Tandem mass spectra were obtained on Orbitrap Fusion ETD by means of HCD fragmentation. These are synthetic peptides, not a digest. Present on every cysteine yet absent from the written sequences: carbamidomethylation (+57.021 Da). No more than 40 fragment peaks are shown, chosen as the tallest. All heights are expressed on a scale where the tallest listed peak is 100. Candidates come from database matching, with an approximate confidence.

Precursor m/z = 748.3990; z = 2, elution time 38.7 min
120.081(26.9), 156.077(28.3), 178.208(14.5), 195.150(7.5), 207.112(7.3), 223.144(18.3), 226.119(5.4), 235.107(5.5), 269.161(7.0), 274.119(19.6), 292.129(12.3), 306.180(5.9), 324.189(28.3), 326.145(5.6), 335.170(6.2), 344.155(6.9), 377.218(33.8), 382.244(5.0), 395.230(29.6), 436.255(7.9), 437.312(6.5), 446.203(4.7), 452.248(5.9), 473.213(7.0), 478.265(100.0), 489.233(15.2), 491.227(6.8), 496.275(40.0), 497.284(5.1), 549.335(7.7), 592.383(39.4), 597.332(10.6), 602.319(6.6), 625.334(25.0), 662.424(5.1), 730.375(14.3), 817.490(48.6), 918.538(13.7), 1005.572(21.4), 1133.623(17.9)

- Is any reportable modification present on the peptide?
  None.

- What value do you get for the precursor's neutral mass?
  1494.783 Da, the result of (m/z minus 1.00728) times 2.

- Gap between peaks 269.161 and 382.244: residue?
  The peaks are 113.083 apart, matching leucine or isoleucine (L/I) with residue mass 113.084.

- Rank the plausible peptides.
  FSGAGASTPQPLLLH [confident]

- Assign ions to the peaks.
  817.490 (y7); 592.383 (y5); 156.077 (y1); 120.081 (Imm-F); 1005.572 (y9); 274.119 (b3-18); 1133.623 (y11); 918.538 (y8); 292.129 (b3); 436.255 (int(PQPL)); 549.335 (int(PQPLL)); 207.112 (a2); 269.161 (y2); 473.213 (b6-18); 491.227 (b6); 437.312 (int(PLLL)); 235.107 (b2); 662.424 (int(PQPLLL)); 382.244 (y3)

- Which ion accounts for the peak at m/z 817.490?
  m/z 817.490 represents y7, namely the last 7 residues (PQPLLLH), charge 1+.

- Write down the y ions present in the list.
  y1, y2, y3, y5, y7, y8, y9 and y11.

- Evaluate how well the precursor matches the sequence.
  That is an error of +0.2 ppm, since the calculated m/z is 748.3988.

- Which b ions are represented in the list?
  b2, b3 and b6.